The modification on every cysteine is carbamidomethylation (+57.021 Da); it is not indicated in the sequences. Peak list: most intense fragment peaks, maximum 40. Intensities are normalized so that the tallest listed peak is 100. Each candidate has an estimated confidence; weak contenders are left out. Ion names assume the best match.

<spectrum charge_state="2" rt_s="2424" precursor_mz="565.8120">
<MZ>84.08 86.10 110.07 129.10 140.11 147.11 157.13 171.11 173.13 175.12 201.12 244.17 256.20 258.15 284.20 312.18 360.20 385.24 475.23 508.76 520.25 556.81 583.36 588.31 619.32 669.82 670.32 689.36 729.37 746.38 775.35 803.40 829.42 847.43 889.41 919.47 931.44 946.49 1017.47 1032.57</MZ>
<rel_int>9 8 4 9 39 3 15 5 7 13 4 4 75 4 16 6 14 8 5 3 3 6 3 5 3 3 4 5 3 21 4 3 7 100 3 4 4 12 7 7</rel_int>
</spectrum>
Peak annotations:
y1 +R	175.12
y3 +AN	360.20
y4 +D	475.23
y5 +L	588.31
y6 +T	689.36
y7 +G	746.38
y8 +T	847.43
y9 +V	946.49
b2 +K(+56.03)V	284.20
b3 +T	385.24
y8-H2O	829.42
a1	157.13
a2	256.20
p-H2O^2	556.81
int VT-CO	173.13
int VT	201.12
int VTG	258.15
immonium L/I	86.10
Putative IDs: {"K(+56.03)VTGTLDANR": 0.90}
Modifications: propionylation on K1
Molecular formula: C47H83N15O17
Mass error: +0.3 ppm
Bonds covered: 8 of 9
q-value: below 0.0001
Organism: Homo sapiens
Neutral mass: 1129.609 Da

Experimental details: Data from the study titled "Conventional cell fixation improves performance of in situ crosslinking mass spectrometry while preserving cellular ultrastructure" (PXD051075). Species in the dataset: Escherichia coli and Homo sapiens. Proteins were proteolysed with trypsin. Acquisition: HCD on Orbitrap Eclipse.